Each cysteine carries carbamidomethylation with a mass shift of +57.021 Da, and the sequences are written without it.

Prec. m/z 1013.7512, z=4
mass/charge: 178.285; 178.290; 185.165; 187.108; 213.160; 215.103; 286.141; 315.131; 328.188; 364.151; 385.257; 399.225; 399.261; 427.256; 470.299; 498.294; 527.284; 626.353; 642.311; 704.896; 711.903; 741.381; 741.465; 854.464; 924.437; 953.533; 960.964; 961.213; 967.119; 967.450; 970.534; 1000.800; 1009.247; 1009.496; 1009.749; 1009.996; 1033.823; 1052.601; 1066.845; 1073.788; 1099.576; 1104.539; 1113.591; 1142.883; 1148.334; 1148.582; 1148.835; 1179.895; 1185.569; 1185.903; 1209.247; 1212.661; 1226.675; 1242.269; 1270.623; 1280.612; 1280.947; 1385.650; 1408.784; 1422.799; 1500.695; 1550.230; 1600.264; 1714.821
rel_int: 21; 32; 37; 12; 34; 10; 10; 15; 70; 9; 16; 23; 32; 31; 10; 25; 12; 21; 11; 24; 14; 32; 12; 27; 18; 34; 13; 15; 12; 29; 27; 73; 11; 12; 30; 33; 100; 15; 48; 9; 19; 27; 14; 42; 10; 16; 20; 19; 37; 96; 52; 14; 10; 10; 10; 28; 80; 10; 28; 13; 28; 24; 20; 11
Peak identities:
* 185.17 = a2
* 187.11 = int(VD-CO)
* 213.16 = b2
* 215.10 = int(VD)
* 286.14 = int(DVA)
* 315.13 = int(AQD)
* 328.19 = b3
* 385.26 = y3
* 399.23 = int(VIEG)
* 399.26 = a4
* 427.26 = b4
* 470.30 = a5
* 498.29 = b5
* 626.35 = b6
* 704.90 = y13++
* 741.38 = b7
* 741.47 = y6
* 854.46 = b8
* 953.53 = b9
* 967.12 = y26+++
* 967.45 = y26+++ isotope
* 970.53 = y9
* 1000.80 = y27+++
* 1009.25 = precursor-H2O++++
* 1009.50 = precursor-NH3++++
* 1009.75 = precursor-NH3++++ isotope
* 1010.00 = precursor-NH3++++ 2nd isotope
* 1033.82 = y28+++
* 1052.60 = b10
* 1066.85 = y29+++
* 1099.58 = y10
* 1104.54 = y30+++
* 1142.88 = y31+++
* 1185.57 = y32+++
* 1185.90 = y32+++ isotope
* 1209.25 = y33+++
* 1212.66 = y11
* 1242.27 = y34+++
* 1270.62 = y23++
* 1280.61 = y35+++
* 1280.95 = y35+++ isotope
* 1385.65 = y25++
* 1408.78 = y13
* 1500.70 = y27++
* 1550.23 = y28++
Proposed sequence: LVDVAQDLVVTEDDCGTHE(+14.02)GIMMTPVIEGGDVKEPLR - 0.45 or LVDVAQDLVVTEDDCGTHEGIMMTPVIE(+14.02)GGDVKEPLR - 0.25
The peaks do not settle the modification site.

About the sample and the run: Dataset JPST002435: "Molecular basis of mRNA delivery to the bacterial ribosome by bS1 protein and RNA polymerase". In terms of species, the sample is from Escherichia coli. The protein sample was treated with trypsin for digestion. Instrument: Orbitrap Fusion Lumos (fragmentation by HCD).